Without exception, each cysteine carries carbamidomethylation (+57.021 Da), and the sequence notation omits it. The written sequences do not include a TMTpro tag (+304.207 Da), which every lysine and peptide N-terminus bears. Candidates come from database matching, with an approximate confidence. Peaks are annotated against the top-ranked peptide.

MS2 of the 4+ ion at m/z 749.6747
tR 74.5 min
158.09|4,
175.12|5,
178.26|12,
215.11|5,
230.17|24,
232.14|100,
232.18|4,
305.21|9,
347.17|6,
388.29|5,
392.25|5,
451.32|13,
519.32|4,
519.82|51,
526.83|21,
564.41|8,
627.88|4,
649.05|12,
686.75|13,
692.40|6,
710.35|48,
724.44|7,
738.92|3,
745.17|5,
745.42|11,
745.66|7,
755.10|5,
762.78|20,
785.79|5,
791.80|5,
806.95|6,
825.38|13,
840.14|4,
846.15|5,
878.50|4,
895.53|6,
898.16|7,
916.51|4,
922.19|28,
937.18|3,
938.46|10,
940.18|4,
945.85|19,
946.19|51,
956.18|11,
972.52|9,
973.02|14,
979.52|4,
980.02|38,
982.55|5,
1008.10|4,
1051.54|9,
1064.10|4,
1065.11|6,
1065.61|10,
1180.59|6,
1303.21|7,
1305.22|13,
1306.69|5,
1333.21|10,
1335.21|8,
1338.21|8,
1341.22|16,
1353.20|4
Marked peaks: 175.12: y(1), 232.14: y(2), 347.17: y(3), 710.35: y(6), 825.38: y(7), 938.46: y(8), 1051.54: y(9), 1180.59: y(10), 806.95: y(11)^2, 972.52: y(14)^2, 392.25: b(1), 526.83: b(4)^2, 627.88: b(6)^2, 692.40: b(7)^2, 649.05: b(9)^3, 686.75: b(10)^3, 724.44: b(11)^3, 762.78: b(12)^3, 791.80: b(13)^3, 846.15: b(14)^3, 922.19: b(16)^3, 158.09: y(1)-NH3, 215.11: y(2)-NH3, 745.17: p-H2O^4, 745.42: p-NH3^4, 305.21: whole tag, 973.02: y(14)^2 isotope
Interpretation: SLKDTTEKELLDSYIDGR
Confidence: 0.99
Formula: C113[13C]21H222N26[15N]6O43; Mass error: +0.1 ppm; Matched intensity: 49%; Cleavages seen: 14 of 17; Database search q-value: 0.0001; Taxon: Mus musculus; Observed mass: 2994.670 Da; Stretches of unproven order: L2-D4

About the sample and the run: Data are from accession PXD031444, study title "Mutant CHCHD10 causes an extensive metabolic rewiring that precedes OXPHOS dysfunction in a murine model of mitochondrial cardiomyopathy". Taxonomy: Mus musculus. Sample details: material: heart. The digest was prepared with trypsin. Tandem mass spectra were obtained on Orbitrap Fusion Lumos by means of HCD fragmentation.